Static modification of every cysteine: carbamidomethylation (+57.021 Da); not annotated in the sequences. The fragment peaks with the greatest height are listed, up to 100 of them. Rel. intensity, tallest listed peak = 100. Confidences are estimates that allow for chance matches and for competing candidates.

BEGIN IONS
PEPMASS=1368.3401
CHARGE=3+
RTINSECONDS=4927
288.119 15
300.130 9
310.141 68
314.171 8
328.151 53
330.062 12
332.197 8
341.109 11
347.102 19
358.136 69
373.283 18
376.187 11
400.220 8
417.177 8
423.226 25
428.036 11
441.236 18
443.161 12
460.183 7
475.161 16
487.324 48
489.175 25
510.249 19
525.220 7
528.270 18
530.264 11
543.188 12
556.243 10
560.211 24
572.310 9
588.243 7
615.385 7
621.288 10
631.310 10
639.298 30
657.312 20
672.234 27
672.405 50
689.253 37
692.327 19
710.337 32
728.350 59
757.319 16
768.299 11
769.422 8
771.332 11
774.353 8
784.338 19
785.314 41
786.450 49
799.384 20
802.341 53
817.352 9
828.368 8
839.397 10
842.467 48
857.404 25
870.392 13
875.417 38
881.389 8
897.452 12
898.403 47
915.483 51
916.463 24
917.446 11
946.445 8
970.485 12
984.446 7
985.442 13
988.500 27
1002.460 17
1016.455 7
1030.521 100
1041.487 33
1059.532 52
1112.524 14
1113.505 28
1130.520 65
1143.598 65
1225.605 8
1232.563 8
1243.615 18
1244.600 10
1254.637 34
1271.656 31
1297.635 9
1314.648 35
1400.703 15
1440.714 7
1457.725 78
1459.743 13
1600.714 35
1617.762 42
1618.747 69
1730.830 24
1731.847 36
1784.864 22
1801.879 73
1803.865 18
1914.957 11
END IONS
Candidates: {"NDQMAELLSGALAPETLSEAFIAICGEQLDENGQNLIK": "99%"}
Molecular formula: C175H284N46O63S2 | Monoisotopic mass: 4101.9875 Da | Intensity explained: 68% | Bond coverage: 24 of 37 | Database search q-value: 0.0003 | Residues the ladder does not order: N1-Q3, L8-S9, G10-A11, P14-F21, L36-K38
Peak identities: 373.283 -> y3+; 487.324 -> y4+; 615.385 -> y5+; 672.405 -> y6+; 786.450 -> y7+; 915.483 -> y8+; 1030.521 -> y9+; 1143.598 -> y10+; 572.310 -> y10++; 1271.656 -> y11+; 1400.703 -> y12+; 1457.725 -> y13+; 1617.762 -> y14+; 1730.830 -> y15+; 1801.879 -> y16+; 1914.957 -> y17+; 358.136 -> b3+; 489.175 -> b4+; 560.211 -> b5+; 689.253 -> b6+; 802.341 -> b7+; 1002.460 -> b9+; 1130.520 -> b11+; 1243.615 -> b12+; 1314.648 -> b13+; 769.422 -> y7-NH3+; 1254.637 -> y11-NH3+; 1440.714 -> y13-NH3+; 1600.714 -> y14-NH3+; 857.404 -> y15-NH3++; 1784.864 -> y16-NH3+; 341.109 -> b3-NH3+; 543.188 -> b5-NH3+; 672.234 -> b6-NH3+; 784.338 -> b7-H2O+; 785.314 -> b7-NH3+; 898.403 -> b8-NH3+; 984.446 -> b9-H2O+; 985.442 -> b9-NH3+; 1041.487 -> b10-H2O+; 1112.524 -> b11-H2O+; 1113.505 -> b11-NH3+; 1225.605 -> b12-H2O+; 288.119 -> internal SEA; 300.130 -> internal NGQ; 310.141 -> internal PET-H2O; 314.171 -> internal AEL; 328.151 -> internal PET; 332.197 -> internal AFI; 347.102 -> internal CGE; 441.236 -> internal PETL; 460.183 -> internal QMAE; 475.161 -> internal CGEQ; 528.270 -> internal PETLS; 657.312 -> internal PETLSE; 1731.847 -> y15+ iso1

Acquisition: Peptides were produced with trypsin as the protease.